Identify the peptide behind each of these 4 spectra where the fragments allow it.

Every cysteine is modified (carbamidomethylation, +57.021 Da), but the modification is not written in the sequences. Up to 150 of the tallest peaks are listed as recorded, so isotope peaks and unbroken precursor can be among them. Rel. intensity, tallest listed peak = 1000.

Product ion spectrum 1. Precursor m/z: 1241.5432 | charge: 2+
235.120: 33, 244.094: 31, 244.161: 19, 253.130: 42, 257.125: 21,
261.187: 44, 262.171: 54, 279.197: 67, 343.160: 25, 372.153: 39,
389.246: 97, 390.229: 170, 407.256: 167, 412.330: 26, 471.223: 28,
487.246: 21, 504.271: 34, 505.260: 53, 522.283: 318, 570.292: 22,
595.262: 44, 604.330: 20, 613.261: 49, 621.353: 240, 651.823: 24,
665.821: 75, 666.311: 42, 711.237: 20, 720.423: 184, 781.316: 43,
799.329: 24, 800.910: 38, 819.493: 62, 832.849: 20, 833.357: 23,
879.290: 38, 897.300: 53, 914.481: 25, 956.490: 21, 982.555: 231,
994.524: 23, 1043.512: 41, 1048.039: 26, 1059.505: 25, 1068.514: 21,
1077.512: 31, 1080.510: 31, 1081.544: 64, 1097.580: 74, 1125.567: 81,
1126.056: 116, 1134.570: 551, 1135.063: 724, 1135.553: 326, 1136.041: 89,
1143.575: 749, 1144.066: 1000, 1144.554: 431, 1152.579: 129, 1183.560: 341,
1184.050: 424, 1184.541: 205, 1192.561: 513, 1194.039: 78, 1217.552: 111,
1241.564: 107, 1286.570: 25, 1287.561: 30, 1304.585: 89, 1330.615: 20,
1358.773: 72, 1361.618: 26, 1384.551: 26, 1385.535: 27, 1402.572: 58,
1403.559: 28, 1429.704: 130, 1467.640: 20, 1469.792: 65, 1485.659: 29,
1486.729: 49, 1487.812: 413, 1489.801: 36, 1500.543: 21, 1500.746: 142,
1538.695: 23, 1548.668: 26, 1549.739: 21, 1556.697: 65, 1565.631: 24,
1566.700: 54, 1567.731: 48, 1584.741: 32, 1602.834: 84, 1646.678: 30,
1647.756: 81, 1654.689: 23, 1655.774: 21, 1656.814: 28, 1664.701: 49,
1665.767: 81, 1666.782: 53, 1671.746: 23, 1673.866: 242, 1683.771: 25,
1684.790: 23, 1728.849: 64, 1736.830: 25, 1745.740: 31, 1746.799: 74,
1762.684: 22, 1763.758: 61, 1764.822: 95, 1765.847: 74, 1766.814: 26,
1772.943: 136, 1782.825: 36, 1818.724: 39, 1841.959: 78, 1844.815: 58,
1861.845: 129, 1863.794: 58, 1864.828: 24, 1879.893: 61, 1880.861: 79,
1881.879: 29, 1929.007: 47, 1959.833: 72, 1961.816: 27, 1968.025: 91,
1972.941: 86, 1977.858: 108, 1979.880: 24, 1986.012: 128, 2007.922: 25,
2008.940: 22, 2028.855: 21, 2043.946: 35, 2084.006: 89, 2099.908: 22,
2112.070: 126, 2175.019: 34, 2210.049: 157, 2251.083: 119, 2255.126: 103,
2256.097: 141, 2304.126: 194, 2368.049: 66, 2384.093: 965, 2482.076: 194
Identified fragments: 279.20 y2, 407.26 y3, 522.28 y4, 621.35 y5, 720.42 y6, 819.49 y7, 982.56 y8, 1097.58 y9, 1358.77 y11, 1487.81 y12, 1602.83 y13, 1673.87 y14, 1772.94 y15, 2084.01 y18, 1500.54 b14, 1762.68 b16, 261.19 y2-18, 262.17 y2-17, 389.25 y3-18, 390.23 y3-17, 504.27 y4-18, 505.26 y4-17, 604.33 y5-17, 1469.79 y12-18, 1841.96 y16-98, 1929.01 y17-98, 1986.01 y18-98, 1077.51 y19-17^2+, 2210.05 y20-18, 711.24 b8-98, 897.30 b10-98, 1402.57 b14-98, 1565.63 b15-98, 1664.70 b16-98, 832.85 b16-98^2+, 1763.76 b17-98, 1977.86 b19-98, 1192.56 p-98^2+, 2482.08 p, 343.16 int(VDQ), 372.15 int(DQQ), 471.22 int(VDQQ), 833.36 b16-98^2+ isotope
Proposed peptides: {"S(+79.97)SGSGSS(+79.97)VADER(+6.02)VDYVVVDQQK(+4.03)": "55%", "S(+79.97)SGSGS(+79.97)SVADER(+6.02)VDYVVVDQQK(+4.03)": "15%", "SSGS(+79.97)GSS(+79.97)VADER(+6.02)VDYVVVDQQK(+4.03)": "10%", "SS(+79.97)GSGSS(+79.97)VADER(+6.02)VDYVVVDQQK(+4.03)": "5%"}
The fragments leave the site open.

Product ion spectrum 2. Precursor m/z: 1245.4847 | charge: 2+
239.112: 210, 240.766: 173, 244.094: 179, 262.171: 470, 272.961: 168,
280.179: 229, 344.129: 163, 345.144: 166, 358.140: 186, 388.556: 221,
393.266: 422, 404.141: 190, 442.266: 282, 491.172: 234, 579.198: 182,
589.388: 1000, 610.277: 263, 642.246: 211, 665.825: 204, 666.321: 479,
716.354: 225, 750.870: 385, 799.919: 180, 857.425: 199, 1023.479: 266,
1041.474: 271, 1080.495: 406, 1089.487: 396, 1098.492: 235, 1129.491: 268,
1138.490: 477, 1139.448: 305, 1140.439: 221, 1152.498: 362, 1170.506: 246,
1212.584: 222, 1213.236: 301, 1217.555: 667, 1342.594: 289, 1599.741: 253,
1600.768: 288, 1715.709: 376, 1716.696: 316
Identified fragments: 280.18 y2, 393.27 y3, 589.39 y5, 857.43 y7, 1139.45 y9, 491.17 b5, 262.17 y2-18, 1041.47 y9-98, 1170.51 y10-98, 1342.59 y12-98, 1715.71 y15-98, 244.09 b3-18, 358.14 b4-18, 404.14 int(SSND)
Proposed peptides: {"SSSNDSVDEETAES(+79.97)DTS(+79.97)PVLEK(+4.03)": "70%", "SSSNDSVDEETAESDT(+79.97)S(+79.97)PVLEK(+4.03)": "10%", "SSSNDSVDEETAES(+79.97)DT(+79.97)SPVLEK(+4.03)": "5%"}
The fragments leave the site open.

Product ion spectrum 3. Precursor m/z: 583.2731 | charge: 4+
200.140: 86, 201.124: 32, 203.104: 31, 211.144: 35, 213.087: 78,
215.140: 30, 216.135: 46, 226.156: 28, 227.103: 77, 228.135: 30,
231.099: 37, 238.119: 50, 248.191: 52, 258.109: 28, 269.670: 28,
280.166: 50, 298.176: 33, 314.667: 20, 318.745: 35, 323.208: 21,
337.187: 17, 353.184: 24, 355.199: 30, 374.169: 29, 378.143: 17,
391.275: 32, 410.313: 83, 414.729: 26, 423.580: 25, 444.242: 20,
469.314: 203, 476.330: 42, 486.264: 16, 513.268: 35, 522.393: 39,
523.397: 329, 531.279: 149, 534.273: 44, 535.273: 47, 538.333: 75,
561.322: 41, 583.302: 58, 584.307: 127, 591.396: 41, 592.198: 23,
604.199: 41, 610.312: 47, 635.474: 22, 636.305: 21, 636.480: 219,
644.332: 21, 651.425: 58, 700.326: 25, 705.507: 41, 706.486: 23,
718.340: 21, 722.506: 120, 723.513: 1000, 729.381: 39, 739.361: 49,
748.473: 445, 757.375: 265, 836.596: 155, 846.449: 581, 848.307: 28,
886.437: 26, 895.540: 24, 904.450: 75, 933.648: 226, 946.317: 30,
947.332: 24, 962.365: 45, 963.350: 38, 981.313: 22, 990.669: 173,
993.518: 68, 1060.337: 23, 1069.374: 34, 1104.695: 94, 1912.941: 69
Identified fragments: 248.19 y2, 410.31 y3, 523.40 y4, 636.48 y5, 318.75 y5^2+, 723.51 y6, 836.60 y7, 933.65 y8, 990.67 y9, 231.10 b2, 705.51 y6-18, 706.49 y6-17, 213.09 b2-18, 1060.34 b9-18, 203.10 a2, 280.17 int(PIS-18), 298.18 int(PIS), 355.20 int(GPIS), 476.33 int(SLIR(+6.02))
Proposed peptides: {"ETADS(+79.97)HENNM(+15.99)DGPISLIR(+6.02)PK(+4.03)": "85%", "ET(+79.97)ADSHENNM(+15.99)DGPISLIR(+6.02)PK(+4.03)": "5%"}
The fragments leave the site open.
Calculated monoisotopic mass: 2329.0655 Da
Precursor error: -0.9 ppm
Stretches of unproven order: E1-T2, A3-D11, P19-K20

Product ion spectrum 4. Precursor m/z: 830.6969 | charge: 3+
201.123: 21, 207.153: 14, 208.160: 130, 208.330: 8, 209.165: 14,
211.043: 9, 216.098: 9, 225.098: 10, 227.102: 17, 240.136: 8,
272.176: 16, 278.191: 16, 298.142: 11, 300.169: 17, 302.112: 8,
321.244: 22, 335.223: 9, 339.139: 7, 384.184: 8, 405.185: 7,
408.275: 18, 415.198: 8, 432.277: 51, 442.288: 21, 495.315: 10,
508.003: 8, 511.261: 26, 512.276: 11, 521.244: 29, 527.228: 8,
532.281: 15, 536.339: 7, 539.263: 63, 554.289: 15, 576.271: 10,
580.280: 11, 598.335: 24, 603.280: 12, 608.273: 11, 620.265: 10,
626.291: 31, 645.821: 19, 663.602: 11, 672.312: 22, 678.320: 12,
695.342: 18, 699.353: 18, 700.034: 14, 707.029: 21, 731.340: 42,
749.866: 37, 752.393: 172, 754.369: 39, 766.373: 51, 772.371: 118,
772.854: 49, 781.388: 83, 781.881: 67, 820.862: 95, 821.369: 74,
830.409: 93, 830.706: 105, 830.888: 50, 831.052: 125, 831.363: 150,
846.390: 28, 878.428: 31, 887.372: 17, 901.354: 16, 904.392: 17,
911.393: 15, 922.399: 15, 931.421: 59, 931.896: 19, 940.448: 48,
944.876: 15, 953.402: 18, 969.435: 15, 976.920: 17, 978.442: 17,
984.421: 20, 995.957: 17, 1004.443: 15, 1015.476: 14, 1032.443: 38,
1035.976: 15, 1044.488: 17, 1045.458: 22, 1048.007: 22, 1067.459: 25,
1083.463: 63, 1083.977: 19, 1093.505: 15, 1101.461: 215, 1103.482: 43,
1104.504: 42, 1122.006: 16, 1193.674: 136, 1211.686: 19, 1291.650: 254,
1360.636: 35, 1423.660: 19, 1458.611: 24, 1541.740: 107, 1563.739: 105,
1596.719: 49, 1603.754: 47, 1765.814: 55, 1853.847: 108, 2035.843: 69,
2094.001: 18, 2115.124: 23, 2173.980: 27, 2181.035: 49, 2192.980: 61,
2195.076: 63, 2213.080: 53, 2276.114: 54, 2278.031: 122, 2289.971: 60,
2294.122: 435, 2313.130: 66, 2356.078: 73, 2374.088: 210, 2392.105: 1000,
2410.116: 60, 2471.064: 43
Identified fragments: 208.16 y2, 321.24 y3, 408.28 y4, 495.32 y5, 752.39 y7, 1291.65 y11, 2289.97 y21, 201.12 b2, 539.26 b6, 626.29 b7, 1032.44 b11, 1458.61 b14, 1193.67 y11-98, 1603.75 y15-98, 1853.85 y17-98, 995.96 y18-98^2+, 240.14 b3-18, 384.18 b5-18, 521.24 b6-18, 608.27 b7-18, 1101.46 b12-98, 1360.64 b14-98, 820.86 b16-98^2+, 511.26 a6, 1004.44 a11, 209.17 y2 isotope, 821.37 b16-98^2+ isotope
Proposed peptides: {"LSGGSHSYGGES(+79.97)PR(+6.02)LS(+79.97)PCSSIGK(+4.03)": "99%"}
Calculated monoisotopic mass: 2489.0693 Da
Precursor error: -0.2 ppm
Stretches of unproven order: L1-S2, G3-H6, Y8-E11, P13-R14, L15-S16, P17-C18, G22-K23

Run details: Organism(s): Homo sapiens. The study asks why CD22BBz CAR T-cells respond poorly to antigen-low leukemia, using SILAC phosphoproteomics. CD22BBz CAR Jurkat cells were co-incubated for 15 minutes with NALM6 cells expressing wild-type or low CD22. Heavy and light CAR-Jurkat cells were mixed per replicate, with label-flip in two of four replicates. The proteins were cleaved with trypsin. Note that the instrument was Q Exactive HF-X. Where isotope peaks gave a fragment's charge, it was converted to its singly charged m/z.